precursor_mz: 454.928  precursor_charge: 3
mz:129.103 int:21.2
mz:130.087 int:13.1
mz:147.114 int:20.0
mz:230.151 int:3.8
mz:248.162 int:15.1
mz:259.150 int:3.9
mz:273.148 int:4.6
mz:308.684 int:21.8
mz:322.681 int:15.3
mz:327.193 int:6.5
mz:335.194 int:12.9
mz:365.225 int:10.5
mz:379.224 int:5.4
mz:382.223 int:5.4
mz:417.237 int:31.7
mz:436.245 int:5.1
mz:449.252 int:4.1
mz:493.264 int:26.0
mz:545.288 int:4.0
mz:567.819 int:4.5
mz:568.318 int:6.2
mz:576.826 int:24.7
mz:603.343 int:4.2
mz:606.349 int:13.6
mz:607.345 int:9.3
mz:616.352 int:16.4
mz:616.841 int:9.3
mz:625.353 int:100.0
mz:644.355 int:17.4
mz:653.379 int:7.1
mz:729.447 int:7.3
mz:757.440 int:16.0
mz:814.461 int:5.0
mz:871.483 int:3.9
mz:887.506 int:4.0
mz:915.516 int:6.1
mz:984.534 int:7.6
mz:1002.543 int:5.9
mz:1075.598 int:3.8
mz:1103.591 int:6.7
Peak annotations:
y(1) +K 147.11
y(2) +T 248.16
y(3) +S 335.19
y(4) +T 436.25
y(5) +G 493.26
y(6) +I 606.35
y(10)++ 576.83
y(11)++ +P 625.35
y(11)+++ 417.24
b(6) 757.44
b(6)++ 379.22
y(1)-H2O 129.10
y(1)-NH3 130.09
y(2)-H2O 230.15
y(10)-H2O++ 567.82
y(10)-NH3++ 568.32
y(11)-H2O++ 616.35
y(11)-NH3++ 616.84
a(6) 729.45
int(PQR) 382.22
int(PQRY) 545.29
int(PQRYV) 644.36
Peptide call: IPQRYVIGTSTK
Match confidence: high
Elemental formula: C61H103N17O18 | Bonds covered: 8 of 11 | From protein: Large ribosomal subunit protein eL6 (LOC113503104, A0A7E5WJ27) | Protein's organism: Trichoplusia ni

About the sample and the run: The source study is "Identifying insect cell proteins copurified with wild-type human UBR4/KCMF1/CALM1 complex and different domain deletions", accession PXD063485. The sample was taken from Trichoplusia ni. Peptides were generated by digestion with trypsin. The instrument was Orbitrap Exploris 480, and the fragmentation method was HCD.